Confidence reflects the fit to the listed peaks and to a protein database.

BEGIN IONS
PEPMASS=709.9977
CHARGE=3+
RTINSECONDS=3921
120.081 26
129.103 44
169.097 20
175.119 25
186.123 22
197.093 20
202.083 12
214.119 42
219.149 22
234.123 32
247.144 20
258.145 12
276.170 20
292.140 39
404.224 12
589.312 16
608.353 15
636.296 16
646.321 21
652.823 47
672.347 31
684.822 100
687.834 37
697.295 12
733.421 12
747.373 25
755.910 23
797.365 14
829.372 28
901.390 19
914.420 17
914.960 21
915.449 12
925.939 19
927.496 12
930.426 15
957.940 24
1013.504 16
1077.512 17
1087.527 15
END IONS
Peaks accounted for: 120.081 [F immonium] | 175.119 [y1] | 186.123 [a2] | 197.093 [b2-NH3] | 202.083 [int NS] | 214.119 [b2] | 258.145 [int SGL] | 292.140 [int PH[Carbamidomethyl]] | 608.353 [y6-CH4SO] | 636.296 [y10²⁺] | 652.823 [y11-CH4SO²⁺] | 672.347 [y6] | 684.822 [y11²⁺] | 697.295 [int PH[Carbamidomethyl]FEE] | 797.365 [y14-CH4SO²⁺] | 829.372 [y14²⁺] | 914.420 [y16²⁺] | 925.939 [y17-CH4SO²⁺] | 930.426 [y8] | 957.940 [y17²⁺] | 1013.504 [y9-CH4SO] | 1077.512 [y9]
Top hit: VNSGLSSDPH[Carbamidomethyl]FEEPGPM[Oxidation]VR
Match probability: 60%
Close rivals: VNSGLSSDPH[Carbamidomethyl]FEEP[Oxidation]GPMVR (25%)
Source protein: Protein PRRC2A (PRRC2A, P48634)
Protein positions: 1523-1541
Taxon: Homo sapiens

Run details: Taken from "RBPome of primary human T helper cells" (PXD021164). Taxon: Homo sapiens. Sample conditions: material: CD4+ T helper cells (TH0 culture); treatment: UV crosslinking; extract: oligo-dT RNA interactome capture eluate, RNase treated. Digestion of the proteins employed trypsin. Recorded with HCD fragmentation (instrument: Q Exactive HF).